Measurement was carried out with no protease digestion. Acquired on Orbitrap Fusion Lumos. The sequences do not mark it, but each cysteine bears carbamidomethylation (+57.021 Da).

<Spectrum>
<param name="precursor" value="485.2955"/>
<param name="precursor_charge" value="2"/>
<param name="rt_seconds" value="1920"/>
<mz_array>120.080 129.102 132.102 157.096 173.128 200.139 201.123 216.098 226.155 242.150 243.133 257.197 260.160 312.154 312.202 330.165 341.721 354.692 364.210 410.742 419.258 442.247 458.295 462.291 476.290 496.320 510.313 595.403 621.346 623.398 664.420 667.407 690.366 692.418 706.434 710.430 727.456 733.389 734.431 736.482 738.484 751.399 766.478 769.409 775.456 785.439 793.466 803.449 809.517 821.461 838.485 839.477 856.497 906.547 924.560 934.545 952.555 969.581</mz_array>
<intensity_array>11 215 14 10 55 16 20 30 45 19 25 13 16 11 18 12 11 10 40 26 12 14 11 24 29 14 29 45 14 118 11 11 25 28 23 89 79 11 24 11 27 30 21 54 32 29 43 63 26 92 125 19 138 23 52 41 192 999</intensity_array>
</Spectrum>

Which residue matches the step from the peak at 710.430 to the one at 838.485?
Gap 128.055: glutamine (Q), residue mass 128.059.

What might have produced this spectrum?
GPRKALSQL
Match confidence: strong
Close rivals: none

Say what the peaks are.
132.102 y1 | 260.160 y2 | 510.313 b5 | 623.398 b6 | 312.202 b6++ | 710.430 b7 | 838.485 b8 | 242.150 y2-H2O | 243.133 y2-NH3 | 330.165 y3-NH3 | 692.418 b7-H2O | 821.461 b8-NH3 | 410.742 b8-H2O++ | 595.403 a6 | 476.290 parent-H2O++ | 969.581 parent

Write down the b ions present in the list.
b5, b6, b7 and b8.

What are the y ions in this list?
y1 and y2.

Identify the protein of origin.
Zinc finger protein 287 (ZNF287, Q9HBT7), residues 62 to 70; number of other genes with the same peptide: 1.